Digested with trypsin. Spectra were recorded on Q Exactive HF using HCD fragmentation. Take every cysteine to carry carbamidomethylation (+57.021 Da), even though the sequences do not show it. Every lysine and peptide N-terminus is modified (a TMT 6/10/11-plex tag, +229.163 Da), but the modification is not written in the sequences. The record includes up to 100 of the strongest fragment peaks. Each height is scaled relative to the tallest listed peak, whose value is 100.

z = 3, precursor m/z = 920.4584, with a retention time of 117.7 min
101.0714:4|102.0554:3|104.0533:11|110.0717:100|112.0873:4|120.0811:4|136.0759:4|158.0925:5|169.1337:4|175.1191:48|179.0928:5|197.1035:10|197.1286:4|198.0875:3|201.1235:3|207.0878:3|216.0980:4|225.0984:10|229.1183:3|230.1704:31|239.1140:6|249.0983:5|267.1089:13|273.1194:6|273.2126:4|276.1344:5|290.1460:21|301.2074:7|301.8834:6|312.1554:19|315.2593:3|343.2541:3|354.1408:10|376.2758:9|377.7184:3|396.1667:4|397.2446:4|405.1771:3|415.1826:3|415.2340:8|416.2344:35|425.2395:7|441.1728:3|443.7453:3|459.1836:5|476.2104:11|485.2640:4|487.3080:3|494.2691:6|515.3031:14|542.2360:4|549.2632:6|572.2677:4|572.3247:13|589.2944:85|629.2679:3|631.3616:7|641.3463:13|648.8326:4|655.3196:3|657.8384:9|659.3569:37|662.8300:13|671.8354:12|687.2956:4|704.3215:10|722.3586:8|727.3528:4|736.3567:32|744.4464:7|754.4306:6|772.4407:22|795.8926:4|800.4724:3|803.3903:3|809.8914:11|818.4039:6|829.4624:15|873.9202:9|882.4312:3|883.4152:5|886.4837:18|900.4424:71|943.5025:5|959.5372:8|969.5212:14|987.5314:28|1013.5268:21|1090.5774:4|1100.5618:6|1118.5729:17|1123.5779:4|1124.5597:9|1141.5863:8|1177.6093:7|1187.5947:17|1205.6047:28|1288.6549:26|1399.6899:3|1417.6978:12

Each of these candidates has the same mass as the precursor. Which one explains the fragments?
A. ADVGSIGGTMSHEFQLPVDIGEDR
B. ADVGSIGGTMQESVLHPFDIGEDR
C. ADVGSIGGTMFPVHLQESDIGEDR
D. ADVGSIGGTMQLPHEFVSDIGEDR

Option A: ADVGSIGGTMSHEFQLPVDIGEDR. Ion types: b and y; matched: 26 for A, 15 for B, 15 for C and 15 for D.

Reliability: 99%
Assignments:
y1 175.1191
y2 290.1460
y4 476.2104
y5 589.2944
y6 704.3215
y7 803.3903
y8 900.4424
y9 1013.5268
y10 1141.5863
y11 1288.6549
y12 1417.6978
b1 301.2074
b2 416.2344
b3 515.3031
b4 572.3247
b5 659.3569
b6 772.4407
b7 829.4624
b8 886.4837
b9 987.5314
b10 1118.5729
b11 1205.6047
b12++ 671.8354
b13++ 736.3567
b14++ 809.8914
b15++ 873.9202
y1-NH3 158.0925
y2-NH3 273.1194
y4-NH3 459.1836
y5-NH3 572.2677
y6-NH3 687.2956
y8-H2O 882.4312
y8-NH3 883.4152
y10-H2O 1123.5779
y10-NH3 1124.5597
y12-H2O 1399.6899
b5-H2O 641.3463
b6-H2O 754.4306
b9-H2O 969.5212
b10-H2O 1100.5618
b11-H2O 1187.5947
b12-H2O++ 662.8300
b13-H2O++ 727.3528
a1 273.2126
a3 487.3080
a5 631.3616
a6 744.4464
a9 959.5372
a10 1090.5774
a11 1177.6093
internal-PV-CO 169.1337
internal-SH-CO 197.1035
internal-PV 197.1286
internal-GGT-H2O 198.0875
internal-SI 201.1235
internal-SH-H2O 207.0878
internal-GGT 216.0980
internal-SH 225.0984
internal-DI 229.1183
internal-HE-CO 239.1140
internal-HE-H2O 249.0983
internal-HE 267.1089
internal-FQ 276.1344
internal-PVD 312.1554
internal-SHE 354.1408
internal-EFQ 405.1771
internal-DIGE 415.1826
internal-LPVD 425.2395
internal-HEFQ 542.2360
immonium Q 101.0714
immonium E 102.0554
immonium M 104.0533
immonium H 110.0717
immonium R-NH3 112.0873
immonium F 120.0811
cleaved tag 230.1704